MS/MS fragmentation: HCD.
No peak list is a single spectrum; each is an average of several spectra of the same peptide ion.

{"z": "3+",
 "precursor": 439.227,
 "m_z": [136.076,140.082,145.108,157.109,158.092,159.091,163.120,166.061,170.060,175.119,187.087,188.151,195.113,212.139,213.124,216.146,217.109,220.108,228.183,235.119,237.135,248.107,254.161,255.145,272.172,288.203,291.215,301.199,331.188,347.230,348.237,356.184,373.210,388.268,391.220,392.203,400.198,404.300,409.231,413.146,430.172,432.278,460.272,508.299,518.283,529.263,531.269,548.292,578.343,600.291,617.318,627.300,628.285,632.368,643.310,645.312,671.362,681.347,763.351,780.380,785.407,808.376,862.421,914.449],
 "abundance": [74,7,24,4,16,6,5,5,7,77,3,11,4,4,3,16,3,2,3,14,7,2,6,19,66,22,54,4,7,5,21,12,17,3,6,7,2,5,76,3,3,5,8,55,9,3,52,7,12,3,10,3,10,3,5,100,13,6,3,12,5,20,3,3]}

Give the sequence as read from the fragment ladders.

The precursor ion at m/z 439.227 carries charge 3+, so its neutral mass is 1314.659 Da.

The y ions, taken from the C-terminus, build up from water plus a proton (19.018):
y1 175.119: +156.101 = R
y2 272.172: +97.053 = P
y3 409.231: +137.059 = H
y4 508.299: +99.068 = V
y5 671.362: +163.063 = Y
y6 785.407: +114.045 = N
y7 914.449: +129.042 = E
Last y ion to MH+: 401.22 = perhaps A + W, or E + Q, after taking off the terminal +144.10 (order unknown)

We read the b series from the N-terminus, starting from a proton (1.007):
b1 216.146: +215.139 = A with the terminal +144.10
b3 531.269: +315.123 = perhaps E + W (order unknown)
b4 645.312: +114.043 = N
b5 808.376: +163.064 = Y

Between the cleavages of b 216.146 and y 914.449, by the precursor mass: 186.08 = W

Calculated mass 1314.659 Da; matched peptide [+144.1021]-AWENYVHPR.

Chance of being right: 0.99
Matched peaks: y1 = 175.119, y2 = 272.172, y3 = 409.231, y4 = 508.299, y5 = 671.362, y6 = 785.407, y7 = 914.449, b1 = 216.146, b3 = 531.269, b4 = 645.312, b5 = 808.376, y1-H2O = 157.109, y1-NH3 = 158.092, y2-H2O = 254.161, y2-NH3 = 255.145, y3-H2O = 391.220, y3-NH3 = 392.203, b4-H2O = 627.300, b4-NH3 = 628.285, a1 = 188.151, a4 = 617.318, a5 = 780.380, HP internal = 235.119, VH internal = 237.135, YVH internal = 400.198, WEN internal = 430.172, Imm-Y = 136.076, Imm-W = 159.091, cleaved tag = 145.108